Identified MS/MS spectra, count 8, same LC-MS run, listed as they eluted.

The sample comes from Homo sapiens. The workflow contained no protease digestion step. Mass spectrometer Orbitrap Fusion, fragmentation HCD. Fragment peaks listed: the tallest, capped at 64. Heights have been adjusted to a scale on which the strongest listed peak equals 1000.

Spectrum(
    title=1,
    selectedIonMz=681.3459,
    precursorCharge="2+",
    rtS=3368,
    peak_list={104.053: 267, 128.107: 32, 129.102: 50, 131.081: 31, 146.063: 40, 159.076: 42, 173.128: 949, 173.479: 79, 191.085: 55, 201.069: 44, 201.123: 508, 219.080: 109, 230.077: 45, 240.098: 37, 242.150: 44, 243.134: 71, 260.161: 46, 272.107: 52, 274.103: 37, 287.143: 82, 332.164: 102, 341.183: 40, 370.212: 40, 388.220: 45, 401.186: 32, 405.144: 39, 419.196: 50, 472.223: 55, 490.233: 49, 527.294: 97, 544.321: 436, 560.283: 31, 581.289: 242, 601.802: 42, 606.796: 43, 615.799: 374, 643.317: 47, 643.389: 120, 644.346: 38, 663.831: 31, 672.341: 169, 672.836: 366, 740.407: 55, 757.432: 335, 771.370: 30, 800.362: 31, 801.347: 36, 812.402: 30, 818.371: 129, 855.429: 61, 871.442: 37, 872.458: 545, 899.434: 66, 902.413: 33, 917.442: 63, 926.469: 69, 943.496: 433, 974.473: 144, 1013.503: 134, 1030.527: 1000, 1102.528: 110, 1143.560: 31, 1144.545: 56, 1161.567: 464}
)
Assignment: SLMSADNVRQQL
Estimated probability: 99%
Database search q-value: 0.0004 | Taxon: Homo sapiens
Explained peaks: 104.053 = immonium M, 131.081 = int(SA-CO), 159.076 = int(SA), 173.128 = a2, 191.085 = int(MS-CO), 201.069 = int(MS-H2O), 201.123 = b2, 219.080 = int(MS), 230.077 = int(DN), 242.150 = y2-H2O, 243.134 = y2-NH3, 260.161 = y2, 274.103 = int(SAD), 332.164 = b3, 370.212 = y3-H2O, 388.220 = y3, 401.186 = b4-H2O, 405.144 = int(MSAD), 419.196 = b4, 472.223 = b5-H2O, 490.233 = b5, 527.294 = y4-NH3, 544.321 = y4, 581.289 = y10^2+, 606.796 = b11-H2O^2+, 615.799 = b11^2+, 643.389 = y5, 672.341 = precursor-H2O^2+, 672.836 = precursor-NH3^2+, 740.407 = y6-NH3, 757.432 = y6, 800.362 = b8-H2O, 801.347 = b8-NH3, 818.371 = b8, 855.429 = y7-NH3, 872.458 = y7, 926.469 = y8-NH3, 943.496 = y8, 974.473 = b9, 1013.503 = y9-NH3, 1030.527 = y9, 1102.528 = b10, 1143.560 = y10-H2O, 1144.545 = y10-NH3, 1161.567 = y10

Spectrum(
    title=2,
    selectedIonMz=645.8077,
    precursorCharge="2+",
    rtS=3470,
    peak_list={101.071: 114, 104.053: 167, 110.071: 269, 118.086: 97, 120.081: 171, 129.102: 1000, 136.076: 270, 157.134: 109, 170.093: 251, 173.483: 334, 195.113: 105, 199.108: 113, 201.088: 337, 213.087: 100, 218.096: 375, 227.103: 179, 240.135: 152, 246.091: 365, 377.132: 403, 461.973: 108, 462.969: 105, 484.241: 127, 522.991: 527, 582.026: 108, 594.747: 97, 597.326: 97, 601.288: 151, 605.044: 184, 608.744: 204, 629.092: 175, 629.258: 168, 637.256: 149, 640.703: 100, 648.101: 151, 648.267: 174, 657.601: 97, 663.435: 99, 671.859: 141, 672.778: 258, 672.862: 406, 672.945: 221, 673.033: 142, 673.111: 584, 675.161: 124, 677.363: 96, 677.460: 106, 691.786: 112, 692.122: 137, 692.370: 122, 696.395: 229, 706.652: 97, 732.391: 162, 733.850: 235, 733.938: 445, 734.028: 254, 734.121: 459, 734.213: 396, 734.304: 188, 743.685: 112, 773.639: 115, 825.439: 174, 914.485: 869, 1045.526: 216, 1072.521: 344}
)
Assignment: NMMPEEKLVEA
Estimated probability: 90%
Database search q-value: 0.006 | Taxon: Homo sapiens
Explained peaks: 104.053 = immonium M, 201.088 = y2-H2O, 218.096 = a2, 246.091 = b2, 377.132 = b3, 484.241 = int(PEEK), 597.326 = int(PEEKL), 601.288 = b10^2+, 696.395 = int(PEEKLV), 914.485 = y8, 1045.526 = y9, 1072.521 = b9

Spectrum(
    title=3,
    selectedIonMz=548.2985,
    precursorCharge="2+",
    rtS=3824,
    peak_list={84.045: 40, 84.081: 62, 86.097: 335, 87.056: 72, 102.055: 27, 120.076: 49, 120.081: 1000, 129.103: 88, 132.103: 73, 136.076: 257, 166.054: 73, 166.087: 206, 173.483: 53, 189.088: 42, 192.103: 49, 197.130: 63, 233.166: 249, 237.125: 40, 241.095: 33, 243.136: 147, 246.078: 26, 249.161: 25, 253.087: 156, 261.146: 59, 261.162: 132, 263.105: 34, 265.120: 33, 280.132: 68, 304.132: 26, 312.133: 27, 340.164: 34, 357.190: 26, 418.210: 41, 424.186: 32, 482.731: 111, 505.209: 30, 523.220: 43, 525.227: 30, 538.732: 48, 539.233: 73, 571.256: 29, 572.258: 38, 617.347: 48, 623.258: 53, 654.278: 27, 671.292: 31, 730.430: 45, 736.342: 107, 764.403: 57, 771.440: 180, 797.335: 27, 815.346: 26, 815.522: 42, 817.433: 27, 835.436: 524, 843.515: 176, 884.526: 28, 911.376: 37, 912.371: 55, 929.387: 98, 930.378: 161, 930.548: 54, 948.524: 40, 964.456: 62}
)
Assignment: FLAERIISM(ox)
Estimated probability: 99%
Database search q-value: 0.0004 | Taxon: Homo sapiens
Explained peaks: 84.045 = immonium E-H2O, 86.097 = immonium L/I, 102.055 = immonium E, 120.081 = immonium F, 166.054 = y1, 189.088 = y2-CH4SO, 233.166 = a2, 253.087 = y2, 261.162 = b2, 357.190 = int(AER), 617.347 = b5, 730.430 = b6, 764.403 = y6, 771.440 = y7-CH4SO, 815.522 = a7, 817.433 = y7-H2O, 835.436 = y7, 843.515 = b7, 884.526 = y8-CH4SO, 930.548 = b8, 948.524 = y8

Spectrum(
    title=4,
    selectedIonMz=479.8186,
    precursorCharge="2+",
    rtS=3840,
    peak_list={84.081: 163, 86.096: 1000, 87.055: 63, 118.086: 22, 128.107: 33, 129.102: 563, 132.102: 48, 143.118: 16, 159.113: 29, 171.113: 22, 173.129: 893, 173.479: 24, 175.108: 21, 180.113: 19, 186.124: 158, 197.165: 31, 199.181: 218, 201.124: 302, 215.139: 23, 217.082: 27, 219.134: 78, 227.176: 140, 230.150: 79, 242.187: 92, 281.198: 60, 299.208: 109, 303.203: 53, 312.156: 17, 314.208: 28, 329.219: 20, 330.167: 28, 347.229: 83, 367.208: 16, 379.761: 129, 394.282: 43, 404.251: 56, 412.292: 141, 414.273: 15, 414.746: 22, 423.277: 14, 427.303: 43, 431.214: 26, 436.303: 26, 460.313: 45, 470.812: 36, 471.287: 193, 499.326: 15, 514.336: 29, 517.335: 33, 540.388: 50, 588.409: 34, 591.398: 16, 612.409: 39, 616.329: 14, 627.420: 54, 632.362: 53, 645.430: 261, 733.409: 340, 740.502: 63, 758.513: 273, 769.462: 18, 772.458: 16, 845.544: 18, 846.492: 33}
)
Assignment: SLLGKLKSL
Estimated probability: 99%
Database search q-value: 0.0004 | Taxon: Homo sapiens
Explained peaks: 84.081 = immonium K-NH3, 86.096 = immonium L/I, 132.102 = y1, 143.118 = int(LG-CO), 171.113 = int(LG), 173.129 = a2, 186.124 = int(GK), 201.124 = b2, 219.134 = y2, 242.187 = int(KL), 299.208 = int(LGK), 314.208 = b3, 329.219 = y3-H2O, 347.229 = y3, 379.761 = y7^2+, 412.292 = int(LLGK), 414.273 = b8^2+, 427.303 = int(GKLK), 436.303 = y8^2+, 460.313 = y4, 470.812 = precursor-H2O^2+, 499.326 = b5, 588.409 = y5, 612.409 = b6, 627.420 = y6-H2O, 645.430 = y6, 740.502 = b7, 758.513 = y7
Probable co-eluting peptide: ILTDITKGV [z=2] - 118.086 = y1, 175.108 = y2, 227.176 = b2, 303.203 = y3, 404.251 = y4, 517.335 = y5, 632.362 = y6, 733.409 = y7, 846.492 = y8

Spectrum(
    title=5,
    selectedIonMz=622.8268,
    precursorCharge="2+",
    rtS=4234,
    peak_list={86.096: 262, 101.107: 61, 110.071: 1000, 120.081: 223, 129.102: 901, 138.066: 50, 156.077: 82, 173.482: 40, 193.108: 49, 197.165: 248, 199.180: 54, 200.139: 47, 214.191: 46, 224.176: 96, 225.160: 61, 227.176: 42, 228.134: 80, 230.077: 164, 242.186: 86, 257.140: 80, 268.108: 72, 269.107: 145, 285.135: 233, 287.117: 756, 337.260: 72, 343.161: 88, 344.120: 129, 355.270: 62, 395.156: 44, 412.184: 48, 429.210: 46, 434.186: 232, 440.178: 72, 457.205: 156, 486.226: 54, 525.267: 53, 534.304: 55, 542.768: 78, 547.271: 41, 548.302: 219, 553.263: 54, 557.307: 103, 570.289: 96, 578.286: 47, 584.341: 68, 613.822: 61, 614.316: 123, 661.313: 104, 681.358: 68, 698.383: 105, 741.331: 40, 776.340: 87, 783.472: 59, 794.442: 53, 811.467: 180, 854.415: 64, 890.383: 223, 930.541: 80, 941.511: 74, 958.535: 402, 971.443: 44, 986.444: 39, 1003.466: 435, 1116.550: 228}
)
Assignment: KLLNDNIFHM
Estimated probability: 99%
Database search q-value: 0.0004 | Taxon: Homo sapiens
Explained peaks: 86.096 = immonium L/I, 101.107 = a1, 110.071 = immonium H, 120.081 = immonium F, 199.180 = int(LL-CO), 200.139 = int(LN-CO), 214.191 = a2, 224.176 = b2-H2O, 225.160 = b2-NH3, 227.176 = int(LL), 228.134 = int(LN), 230.077 = int(ND), 242.186 = b2, 257.140 = int(FH-CO), 269.107 = y2-H2O, 285.135 = int(FH), 287.117 = y2, 337.260 = b3-H2O, 343.161 = int(LND), 344.120 = int(NDN), 355.270 = b3, 434.186 = y3, 457.205 = int(LNDN), 547.271 = y4, 548.302 = b9^2+, 584.341 = b5, 613.822 = precursor-H2O^2+, 614.316 = precursor-NH3^2+, 661.313 = y5, 681.358 = b6-NH3, 698.383 = b6, 776.340 = y6, 783.472 = a7, 794.442 = b7-NH3, 811.467 = b7, 890.383 = y7, 930.541 = a8, 941.511 = b8-NH3, 958.535 = b8, 986.444 = y8-NH3, 1003.466 = y8, 1116.550 = y9

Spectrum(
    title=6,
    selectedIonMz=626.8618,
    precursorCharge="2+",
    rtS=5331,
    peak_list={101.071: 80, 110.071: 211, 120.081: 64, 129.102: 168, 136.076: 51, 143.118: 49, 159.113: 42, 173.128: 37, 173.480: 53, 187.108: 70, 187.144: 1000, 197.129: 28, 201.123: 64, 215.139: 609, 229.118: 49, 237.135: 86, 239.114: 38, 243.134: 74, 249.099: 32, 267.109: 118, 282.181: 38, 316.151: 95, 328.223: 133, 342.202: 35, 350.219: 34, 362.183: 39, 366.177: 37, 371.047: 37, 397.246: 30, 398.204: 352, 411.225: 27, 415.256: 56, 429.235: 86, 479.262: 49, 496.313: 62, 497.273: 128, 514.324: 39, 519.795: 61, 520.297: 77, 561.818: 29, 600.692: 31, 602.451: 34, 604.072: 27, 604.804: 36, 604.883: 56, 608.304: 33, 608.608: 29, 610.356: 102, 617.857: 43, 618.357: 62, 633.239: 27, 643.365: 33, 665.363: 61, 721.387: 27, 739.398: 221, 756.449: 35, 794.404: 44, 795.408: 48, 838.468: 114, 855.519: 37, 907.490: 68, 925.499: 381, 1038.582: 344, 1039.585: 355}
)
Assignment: TLLSVEIVHEL
Estimated probability: 99%
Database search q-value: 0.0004 | Taxon: Homo sapiens
Explained peaks: 110.071 = immonium H, 159.113 = int(SV-CO), 173.128 = int(LS-CO), 187.108 = int(SV), 187.144 = a2, 197.129 = b2-H2O, 201.123 = int(LS), 215.139 = b2, 229.118 = int(VE), 237.135 = int(VH), 239.114 = int(HE-CO), 243.134 = y2-H2O, 249.099 = int(HE-H2O), 267.109 = int(HE), 316.151 = int(SVE), 328.223 = b3, 342.202 = int(VEI), 350.219 = int(IVH), 366.177 = int(VHE), 397.246 = b4-H2O, 398.204 = y3, 415.256 = b4, 429.235 = int(LSVE), 479.262 = y4-H2O, 496.313 = b5-H2O, 497.273 = y4, 514.324 = b5, 519.795 = y9^2+, 520.297 = y9^2+ M+1, 610.356 = y5, 617.857 = precursor-H2O^2+, 618.357 = precursor-H2O^2+ M+1, 643.365 = b6, 721.387 = y6-H2O, 739.398 = y6, 756.449 = b7, 838.468 = y7, 855.519 = b8, 907.490 = y8-H2O, 925.499 = y8, 1038.582 = y9, 1039.585 = y9 M+1

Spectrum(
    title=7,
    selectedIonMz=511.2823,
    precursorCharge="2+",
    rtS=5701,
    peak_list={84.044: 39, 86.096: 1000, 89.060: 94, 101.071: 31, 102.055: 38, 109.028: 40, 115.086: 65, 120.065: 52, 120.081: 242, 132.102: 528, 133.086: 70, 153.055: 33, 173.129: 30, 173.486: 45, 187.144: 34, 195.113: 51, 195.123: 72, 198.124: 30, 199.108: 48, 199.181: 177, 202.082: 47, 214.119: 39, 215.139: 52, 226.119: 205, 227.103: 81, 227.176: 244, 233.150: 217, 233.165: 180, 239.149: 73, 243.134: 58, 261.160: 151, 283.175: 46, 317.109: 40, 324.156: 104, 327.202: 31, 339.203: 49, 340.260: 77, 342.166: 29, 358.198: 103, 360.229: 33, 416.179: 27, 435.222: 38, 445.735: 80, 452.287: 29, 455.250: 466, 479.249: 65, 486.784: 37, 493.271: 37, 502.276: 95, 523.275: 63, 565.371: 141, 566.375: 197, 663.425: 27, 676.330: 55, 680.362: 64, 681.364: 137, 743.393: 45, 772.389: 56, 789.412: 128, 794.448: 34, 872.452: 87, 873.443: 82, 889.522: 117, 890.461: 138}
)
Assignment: FLVNSDLTL
Estimated probability: 99%
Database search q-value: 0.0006 | Taxon: Homo sapiens
Explained peaks: 86.096 = immonium L/I, 120.081 = immonium F, 132.102 = y1, 202.082 = int(NS), 214.119 = int(VN), 215.139 = y2-H2O, 233.150 = y2, 233.165 = a2, 261.160 = b2, 317.109 = int(NSD), 327.202 = int(LVN), 360.229 = b3, 416.179 = int(VNSD), 502.276 = precursor-H2O^2+, 676.330 = b6, 743.393 = y7-H2O, 772.389 = b7-NH3, 789.412 = b7, 872.452 = b8-H2O, 873.443 = b8-NH3, 890.461 = b8

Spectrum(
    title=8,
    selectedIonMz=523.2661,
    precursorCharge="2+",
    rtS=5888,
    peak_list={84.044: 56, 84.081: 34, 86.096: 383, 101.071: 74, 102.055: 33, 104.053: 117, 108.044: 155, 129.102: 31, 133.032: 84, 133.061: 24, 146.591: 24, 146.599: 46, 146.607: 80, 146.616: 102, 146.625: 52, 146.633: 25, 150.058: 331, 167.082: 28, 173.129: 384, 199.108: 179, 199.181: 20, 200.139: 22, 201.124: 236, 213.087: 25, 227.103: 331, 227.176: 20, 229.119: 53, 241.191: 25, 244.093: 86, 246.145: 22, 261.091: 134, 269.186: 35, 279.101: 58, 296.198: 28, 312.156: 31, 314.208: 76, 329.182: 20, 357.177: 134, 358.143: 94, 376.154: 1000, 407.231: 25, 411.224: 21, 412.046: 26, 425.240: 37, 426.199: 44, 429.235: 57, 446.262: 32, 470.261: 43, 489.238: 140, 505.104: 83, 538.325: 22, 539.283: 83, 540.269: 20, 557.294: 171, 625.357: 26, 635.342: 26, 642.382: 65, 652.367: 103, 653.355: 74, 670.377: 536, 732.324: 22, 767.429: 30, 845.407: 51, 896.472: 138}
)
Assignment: SLLDQIPEM
Estimated probability: 99%
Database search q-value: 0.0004 | Taxon: Homo sapiens
Explained peaks: 84.044 = immonium E-H2O, 86.096 = immonium L/I, 101.071 = immonium Q, 102.055 = immonium E, 104.053 = immonium M, 150.058 = y1, 173.129 = a2, 199.108 = int(PE-CO), 199.181 = int(LL-CO), 201.124 = b2, 227.103 = int(PE), 227.176 = int(LL), 229.119 = int(LD), 244.093 = int(DQ), 261.091 = y2-H2O, 279.101 = y2, 296.198 = b3-H2O, 314.208 = b3, 357.177 = int(LDQ), 358.143 = y3-H2O, 376.154 = y3, 411.224 = b4-H2O, 429.235 = b4, 470.261 = int(LLDQ), 489.238 = y4, 539.283 = b5-H2O, 540.269 = b5-NH3, 557.294 = b5, 642.382 = a6, 652.367 = b6-H2O, 653.355 = b6-NH3, 670.377 = b6, 732.324 = y6, 767.429 = b7, 845.407 = y7, 896.472 = b8